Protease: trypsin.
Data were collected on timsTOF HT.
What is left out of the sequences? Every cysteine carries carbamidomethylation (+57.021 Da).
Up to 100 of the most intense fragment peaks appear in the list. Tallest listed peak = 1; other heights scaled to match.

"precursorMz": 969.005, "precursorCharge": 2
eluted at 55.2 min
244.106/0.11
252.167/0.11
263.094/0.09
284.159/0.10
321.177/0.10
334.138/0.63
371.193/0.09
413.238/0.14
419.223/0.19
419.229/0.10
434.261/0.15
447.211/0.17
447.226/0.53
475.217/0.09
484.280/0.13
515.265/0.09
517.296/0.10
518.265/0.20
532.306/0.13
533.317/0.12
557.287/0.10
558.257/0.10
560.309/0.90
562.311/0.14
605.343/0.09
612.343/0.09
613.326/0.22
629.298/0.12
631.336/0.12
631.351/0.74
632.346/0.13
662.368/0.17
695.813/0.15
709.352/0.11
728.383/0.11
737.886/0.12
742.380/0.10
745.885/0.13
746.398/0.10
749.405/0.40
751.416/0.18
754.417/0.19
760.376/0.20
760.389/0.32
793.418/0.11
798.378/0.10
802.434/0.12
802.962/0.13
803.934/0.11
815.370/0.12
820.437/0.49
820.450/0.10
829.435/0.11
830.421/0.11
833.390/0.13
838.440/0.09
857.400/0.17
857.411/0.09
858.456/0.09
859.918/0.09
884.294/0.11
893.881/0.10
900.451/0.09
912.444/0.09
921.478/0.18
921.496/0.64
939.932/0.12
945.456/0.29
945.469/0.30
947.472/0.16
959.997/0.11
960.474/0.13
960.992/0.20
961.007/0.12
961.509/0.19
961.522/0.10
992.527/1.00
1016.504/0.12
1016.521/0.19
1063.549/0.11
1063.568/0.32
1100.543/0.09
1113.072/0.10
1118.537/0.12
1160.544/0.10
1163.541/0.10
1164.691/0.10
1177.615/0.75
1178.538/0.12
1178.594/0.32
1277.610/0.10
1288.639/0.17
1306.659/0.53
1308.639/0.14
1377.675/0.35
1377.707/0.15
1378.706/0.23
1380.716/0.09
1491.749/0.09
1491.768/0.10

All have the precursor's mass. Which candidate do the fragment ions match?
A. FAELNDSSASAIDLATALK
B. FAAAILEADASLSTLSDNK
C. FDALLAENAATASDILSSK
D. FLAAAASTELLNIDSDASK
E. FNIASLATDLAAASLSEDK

Answer: C

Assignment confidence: 99%
Fragment annotation: 321.18 (y3) | 334.14 (b3) | 413.24 (int. DALL) | 419.23 (a4) | 434.26 (y4) | 447.23 (b4) | 560.31 (b5) | 613.33 (b6-H2O) | 631.35 (b6) | 662.37 (y6) | 742.38 (b7-H2O) | 745.89 (y15++) | 749.41 (y7) | 760.39 (b7) | 793.42 (y16-H2O++) | 802.43 (y16++) | 820.44 (y8) | 829.44 (y17-NH3++) | 857.40 (b8-NH3) | 921.50 (y9) | 945.47 (b9) | 960.00 (precursor-H2O++) | 960.47 (precursor-NH3++) | 992.53 (y10) | 1016.50 (b10) | 1063.57 (y11) | 1100.54 (b11-NH3) | 1177.62 (y12) | 1288.64 (y13-H2O) | 1306.66 (y13) | 1377.68 (y14)